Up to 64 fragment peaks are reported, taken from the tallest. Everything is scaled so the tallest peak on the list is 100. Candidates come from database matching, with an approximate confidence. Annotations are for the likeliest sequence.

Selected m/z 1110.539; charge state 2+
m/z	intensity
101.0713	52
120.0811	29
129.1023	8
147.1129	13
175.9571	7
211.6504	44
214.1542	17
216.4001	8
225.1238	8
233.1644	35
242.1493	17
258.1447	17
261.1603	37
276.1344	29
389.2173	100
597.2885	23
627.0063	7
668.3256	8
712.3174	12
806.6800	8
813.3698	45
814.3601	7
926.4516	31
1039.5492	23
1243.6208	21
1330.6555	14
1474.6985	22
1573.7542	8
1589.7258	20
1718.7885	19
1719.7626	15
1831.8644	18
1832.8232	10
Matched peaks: imm. Q = 101.0713; imm. F = 120.0811; y1-H2O = 129.1023; y1 = 147.1129; internal-QL-CO = 214.1542; a2 = 233.1644; internal-QL = 242.1493; y2-H2O = 258.1447; b2 = 261.1603; internal-FQ = 276.1344; b3 = 389.2173; y5 = 597.2885; y6 = 712.3174; y7 = 813.3698; y8 = 926.4516; y9 = 1039.5492; y11 = 1243.6208; y12 = 1330.6555; y14 = 1474.6985; y15 = 1589.7258; y16 = 1718.7885; y17 = 1831.8644
Best candidate: LFQLEDSGSGFLLTDSSFEK
Probability: 0.99
Modified residues: none; Chemical formula: C100H150N22O35; Theoretical neutral mass: 2219.0634 Da; Matched intensity: 82%; Backbone bonds with an ion: 13 of 19; Source protein: 2-succinylbenzoate--CoA ligase (menE, P23971); Order taken from the database: L1-F2, S7-G8, G10-F11, S16-E19

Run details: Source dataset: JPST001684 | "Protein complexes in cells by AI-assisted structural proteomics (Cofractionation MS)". Biological source: Bacillus subtilis subsp. subtilis str. 168. Sample conditions: strain: 168. The proteins were cleaved with trypsin. Spectra were acquired on Q Exactive.